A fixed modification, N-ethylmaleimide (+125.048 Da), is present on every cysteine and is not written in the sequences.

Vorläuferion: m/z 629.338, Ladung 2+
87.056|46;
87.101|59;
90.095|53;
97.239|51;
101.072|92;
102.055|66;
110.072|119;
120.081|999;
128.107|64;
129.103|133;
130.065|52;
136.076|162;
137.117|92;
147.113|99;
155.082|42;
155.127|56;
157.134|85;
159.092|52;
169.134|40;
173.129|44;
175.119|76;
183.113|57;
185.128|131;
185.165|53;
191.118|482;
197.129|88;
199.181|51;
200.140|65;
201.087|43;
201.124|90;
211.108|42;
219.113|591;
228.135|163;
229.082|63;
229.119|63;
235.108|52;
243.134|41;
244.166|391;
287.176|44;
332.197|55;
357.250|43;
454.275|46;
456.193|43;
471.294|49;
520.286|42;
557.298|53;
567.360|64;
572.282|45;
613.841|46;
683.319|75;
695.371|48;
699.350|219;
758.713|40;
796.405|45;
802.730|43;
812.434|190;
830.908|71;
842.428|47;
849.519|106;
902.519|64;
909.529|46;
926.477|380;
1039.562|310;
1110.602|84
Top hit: FALNLCNLPK, probability 99%
Formula: C58H92N14O15S
Calculated mass: 1256.6587 Da
Matched intensity: 63%
Bond coverage: 9 of 9
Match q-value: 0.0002
Protein: Mini-chromosome maintenance complex-binding protein (CG3430, Q9VM60)
Residues: 350-359
Taxon: Drosophila melanogaster
Order not shown by the fragments: none
Assignments:
87.056,imm(N)
120.081,imm(F)
129.103,y1-H2O
147.113,y1
157.134,int(AL-CO)
185.128,int(AL)
191.118,a2
200.140,int(LN-CO)
219.113,b2
228.135,int(LN)
244.166,y2
332.197,b3
357.250,y3
456.193,int(NLC)
471.294,y4
520.286,y8^2
699.350,y5
812.434,y6
926.477,y7
1039.562,y8
1110.602,y9

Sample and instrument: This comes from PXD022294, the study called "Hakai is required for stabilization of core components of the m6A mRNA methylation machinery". The origin of the sample is Drosophila melanogaster. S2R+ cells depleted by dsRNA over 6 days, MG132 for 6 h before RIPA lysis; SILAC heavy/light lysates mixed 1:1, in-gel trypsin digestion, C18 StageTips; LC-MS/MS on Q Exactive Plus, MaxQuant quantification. Sample details: strain: S2R+; material: cells; silac mix: Hakai knockdown (heavy) vs lacZ control knockdown (light), forward. Proteins were subjected to digestion with trypsin. Recorded with HCD fragmentation (instrument: Q Exactive Plus).